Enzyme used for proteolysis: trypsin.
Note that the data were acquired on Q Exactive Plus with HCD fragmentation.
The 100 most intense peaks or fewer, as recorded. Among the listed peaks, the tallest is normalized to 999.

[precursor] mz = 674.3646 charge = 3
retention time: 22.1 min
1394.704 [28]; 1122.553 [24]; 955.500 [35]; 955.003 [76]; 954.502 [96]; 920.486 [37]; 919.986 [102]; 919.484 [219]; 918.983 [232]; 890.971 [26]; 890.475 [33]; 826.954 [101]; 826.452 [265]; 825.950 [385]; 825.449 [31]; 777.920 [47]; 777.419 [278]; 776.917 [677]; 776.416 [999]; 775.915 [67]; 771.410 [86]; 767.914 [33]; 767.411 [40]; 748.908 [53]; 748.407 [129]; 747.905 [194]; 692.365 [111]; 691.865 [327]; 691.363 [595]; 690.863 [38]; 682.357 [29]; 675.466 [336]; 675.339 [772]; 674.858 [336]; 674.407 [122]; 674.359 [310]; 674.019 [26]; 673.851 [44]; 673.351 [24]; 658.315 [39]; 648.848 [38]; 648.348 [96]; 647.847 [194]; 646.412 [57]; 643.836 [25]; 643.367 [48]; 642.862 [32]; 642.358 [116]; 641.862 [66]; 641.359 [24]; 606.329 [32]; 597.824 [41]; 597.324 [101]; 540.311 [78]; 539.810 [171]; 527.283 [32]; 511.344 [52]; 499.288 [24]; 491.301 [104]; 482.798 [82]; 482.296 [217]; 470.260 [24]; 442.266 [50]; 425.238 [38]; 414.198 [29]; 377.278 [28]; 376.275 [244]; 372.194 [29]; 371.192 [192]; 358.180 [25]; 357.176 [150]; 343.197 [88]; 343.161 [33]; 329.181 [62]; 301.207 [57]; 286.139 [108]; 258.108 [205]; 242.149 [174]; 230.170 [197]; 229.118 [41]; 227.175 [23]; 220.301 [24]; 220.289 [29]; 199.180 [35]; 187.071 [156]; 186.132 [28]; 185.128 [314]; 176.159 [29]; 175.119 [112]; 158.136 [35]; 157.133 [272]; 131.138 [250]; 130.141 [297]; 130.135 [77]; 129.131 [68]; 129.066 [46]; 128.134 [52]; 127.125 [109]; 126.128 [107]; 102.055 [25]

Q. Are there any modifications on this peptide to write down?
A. Yes. Modification list: a TMT 6/10/11-plex tag on K12 and a TMT 6/10/11-plex tag on K15.

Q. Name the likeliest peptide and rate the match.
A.
- IAGEVGLSTDDK(tmt)DDK(tmt) (near certain)

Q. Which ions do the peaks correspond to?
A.
  376.275 y(1)
  491.301 y(2)
  606.329 y(3)
  482.296 y(4)^2
  539.810 y(5)^2
  597.324 y(6)^2
  647.847 y(7)^2
  691.363 y(8)^2
  747.905 y(9)^2
  776.416 y(10)^2
  825.950 y(11)^2
  890.475 y(12)^2
  918.983 y(13)^2
  954.502 y(14)^2
  185.128 b(2)
  242.149 b(3)
  371.192 b(4)
  470.260 b(5)
  527.283 b(6)
  682.357 y(8)-H2O^2
  767.411 y(10)-H2O^2
  157.133 a(2)
  343.197 a(4)
  442.266 a(5)
  499.288 a(6)
  129.066 int AG
  187.071 int GE
  229.118 int EV
  258.108 int AGE
  286.139 int GEV
  343.161 int GEVG
  357.176 int AGEV
  102.055 imm(E)
  230.170 tag ion
  126.128 reporter
  127.125 reporter
  128.134 reporter
  129.131 reporter
  130.135 reporter
  130.141 reporter
  131.138 reporter
  158.136 a(2) 13C
  186.132 b(2) 13C
  358.180 int AGEV 13C
  372.194 b(4) 13C
  377.278 y(1) 13C
  482.798 y(4)^2 13C
  540.311 y(5)^2 13C
  597.824 y(6)^2 13C
  648.348 y(7)^2 13C
  648.848 y(7)^2 13C2
  691.865 y(8)^2 13C
  692.365 y(8)^2 13C2
  748.407 y(9)^2 13C
  748.908 y(9)^2 13C2
  767.914 y(10)-H2O^2 13C
  776.917 y(10)^2 13C
  777.419 y(10)^2 13C2
  777.920 y(10)^2 13C3
  826.452 y(11)^2 13C
  826.954 y(11)^2 13C2
  890.971 y(12)^2 13C
  919.484 y(13)^2 13C
  919.986 y(13)^2 13C2
  920.486 y(13)^2 13C3
  955.003 y(14)^2 13C
  955.500 y(14)^2 13C2